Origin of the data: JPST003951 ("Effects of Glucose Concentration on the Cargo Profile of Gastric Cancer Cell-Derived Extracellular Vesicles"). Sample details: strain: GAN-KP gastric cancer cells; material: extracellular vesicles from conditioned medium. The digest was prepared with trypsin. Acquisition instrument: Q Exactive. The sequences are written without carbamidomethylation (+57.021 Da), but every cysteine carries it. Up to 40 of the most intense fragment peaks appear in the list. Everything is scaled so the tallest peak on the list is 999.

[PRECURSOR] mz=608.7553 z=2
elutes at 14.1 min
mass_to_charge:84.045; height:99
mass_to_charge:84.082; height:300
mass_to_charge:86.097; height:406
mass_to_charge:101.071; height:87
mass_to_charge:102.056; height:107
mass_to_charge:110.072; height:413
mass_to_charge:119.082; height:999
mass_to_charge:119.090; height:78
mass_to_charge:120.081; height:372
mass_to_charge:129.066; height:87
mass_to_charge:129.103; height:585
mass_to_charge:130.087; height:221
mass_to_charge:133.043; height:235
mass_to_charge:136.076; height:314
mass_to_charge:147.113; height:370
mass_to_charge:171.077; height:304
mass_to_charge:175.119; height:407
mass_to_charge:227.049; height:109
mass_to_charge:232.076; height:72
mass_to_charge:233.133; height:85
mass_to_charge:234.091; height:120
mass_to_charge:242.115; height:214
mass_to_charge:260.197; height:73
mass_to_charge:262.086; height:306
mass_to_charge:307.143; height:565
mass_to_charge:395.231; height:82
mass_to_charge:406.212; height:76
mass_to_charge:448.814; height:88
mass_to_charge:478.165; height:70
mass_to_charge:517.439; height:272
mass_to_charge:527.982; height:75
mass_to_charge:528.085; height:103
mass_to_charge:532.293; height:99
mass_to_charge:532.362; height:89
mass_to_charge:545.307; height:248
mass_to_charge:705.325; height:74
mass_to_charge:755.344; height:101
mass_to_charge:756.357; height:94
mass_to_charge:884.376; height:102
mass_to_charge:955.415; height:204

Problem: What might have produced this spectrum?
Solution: TCAESDFVCK, confident, 99%

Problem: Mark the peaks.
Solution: E-H2O immonium 84.05; K-NH3 immonium 84.08; E immonium 102.06; F immonium 120.08; y1-H2O 129.10; y1-NH3 130.09; C(cam) immonium 133.04; y1 147.11; a2 234.09; b2 262.09; y2 307.14; y3 406.21; y6 755.34; y7 884.38; y8 955.42